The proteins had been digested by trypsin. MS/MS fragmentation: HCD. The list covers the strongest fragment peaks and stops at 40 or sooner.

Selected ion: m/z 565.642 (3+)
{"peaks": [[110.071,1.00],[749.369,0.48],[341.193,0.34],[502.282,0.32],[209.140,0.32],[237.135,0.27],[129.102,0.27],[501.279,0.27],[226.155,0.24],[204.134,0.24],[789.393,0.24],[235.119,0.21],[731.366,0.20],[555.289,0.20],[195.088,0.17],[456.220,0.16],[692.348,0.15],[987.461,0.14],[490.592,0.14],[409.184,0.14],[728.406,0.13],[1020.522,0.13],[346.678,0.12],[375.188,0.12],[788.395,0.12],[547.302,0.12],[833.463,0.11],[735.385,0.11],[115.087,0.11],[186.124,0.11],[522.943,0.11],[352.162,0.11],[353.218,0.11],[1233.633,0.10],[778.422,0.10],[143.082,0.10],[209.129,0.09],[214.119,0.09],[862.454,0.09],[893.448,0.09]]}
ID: KPHVNVGTIGHVDHGK
ID confidence: high, 99%
Modifications: none; Chemical formula: C74H119N25O21; Theoretical neutral mass: 1693.9012 Da; Intensity explained: 75%; Precursor neutral mass: 1693.904 Da; Termini: one end was not made by the enzyme
Labelled peaks: {"y2 +GK": 204.134, "y3 +H": 341.193, "y4 +D": 456.220, "y5 +V": 555.289, "y6 +H": 692.348, "y6^2": 346.678, "y7 +G": 749.369, "y7^2": 375.188, "y8 +I": 862.454, "y10 +GT": 1020.522, "y12 +NV": 1233.633, "y14^2 +HV": 735.385, "y14^3": 490.592, "y15^3 +P": 522.943, "b2 +KP": 226.155, "b8": 833.463, "y1-H2O": 129.102, "y2-H2O": 186.124, "b2-NH3": 209.129, "internal GH": 195.088, "internal HV-CO": 209.140, "internal VN": 214.119, "internal PH": 235.119, "internal HV": 237.135, "internal HVD": 352.162, "internal GHVD": 409.184, "internal PHVNV": 547.302, "imm. H": 110.071}